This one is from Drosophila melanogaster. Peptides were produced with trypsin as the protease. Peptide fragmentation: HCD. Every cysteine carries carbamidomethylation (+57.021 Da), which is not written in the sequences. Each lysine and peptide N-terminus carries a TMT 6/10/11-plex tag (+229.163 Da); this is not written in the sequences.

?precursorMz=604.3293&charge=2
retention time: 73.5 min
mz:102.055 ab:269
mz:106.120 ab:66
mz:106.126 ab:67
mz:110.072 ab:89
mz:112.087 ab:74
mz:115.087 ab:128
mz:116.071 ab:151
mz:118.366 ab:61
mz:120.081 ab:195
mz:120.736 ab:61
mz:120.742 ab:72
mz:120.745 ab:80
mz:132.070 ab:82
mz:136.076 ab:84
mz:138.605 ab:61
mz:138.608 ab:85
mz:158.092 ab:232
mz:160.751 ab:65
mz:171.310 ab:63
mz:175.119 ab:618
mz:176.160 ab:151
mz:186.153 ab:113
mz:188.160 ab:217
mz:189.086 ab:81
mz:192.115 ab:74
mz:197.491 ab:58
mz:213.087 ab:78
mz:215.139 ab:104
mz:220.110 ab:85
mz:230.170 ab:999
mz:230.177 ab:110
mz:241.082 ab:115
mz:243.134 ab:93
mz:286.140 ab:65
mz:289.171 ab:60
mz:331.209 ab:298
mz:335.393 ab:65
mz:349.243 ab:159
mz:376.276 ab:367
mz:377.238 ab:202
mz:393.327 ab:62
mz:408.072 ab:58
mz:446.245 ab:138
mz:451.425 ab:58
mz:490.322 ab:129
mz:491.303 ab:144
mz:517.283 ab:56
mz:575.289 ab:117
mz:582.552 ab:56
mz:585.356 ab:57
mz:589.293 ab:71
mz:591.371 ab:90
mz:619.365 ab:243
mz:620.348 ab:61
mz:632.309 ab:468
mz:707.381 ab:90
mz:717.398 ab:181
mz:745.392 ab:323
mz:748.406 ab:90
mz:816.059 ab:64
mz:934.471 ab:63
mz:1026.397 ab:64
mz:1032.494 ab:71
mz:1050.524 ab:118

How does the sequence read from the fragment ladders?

In neutral form, the 2+ precursor at m/z 604.3293 has a mass of 1206.644 Da.

y ions: C-terminus first, starting mass water plus a proton (19.018):
y1 175.119: +156.101 = R
y 331.209: +156.090 = a gap (could be R, or G + V, in either order)
y 589.293: +258.084 = maybe E + E
MH+ exceeds the last y ion by 618.36, corresponding to an open gap

b series read N-terminus first; origin at a proton (1.007):
b1 377.238: +376.231 = F with the terminal +229.16
b2 490.322: +113.084 = L/I
b3 619.365: +129.043 = E
b4 748.406: +129.041 = E
b 934.471: +186.065 = a gap (could be W, or A + D, or E + G, in either order)
Gap from the last b ion to MH+ - H2O: 255.17 = a gap (could be R + V, in either order)

Given the precursor mass, the b ion at 748.406 and the y ion at 331.209 break bonds that are 129.04 apart: E
Given the precursor mass, the b ion at 934.471 and the y ion at 331.209 break bonds that are 57.02 apart: G
Given the precursor mass, the b ion at 934.471 and the y ion at 175.119 break bonds that are 99.07 apart: V

We match the spectrum to FLEEEGVR, calculated mass 1206.645 Da. The steps do not tell L from I, so the letters chosen there are not shown by the ladders.

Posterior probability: 99%
Fragment assignments:
y1	175.12
y3	331.21
y5	589.29
b1	377.24
b2	490.32
b3	619.37
b4	748.41
b6	934.47
y1-17	158.09
a1	349.24
a3	591.37
internal EGV	286.14
imm. E	102.06
imm. R-17	112.09
imm. F	120.08
whole tag	230.17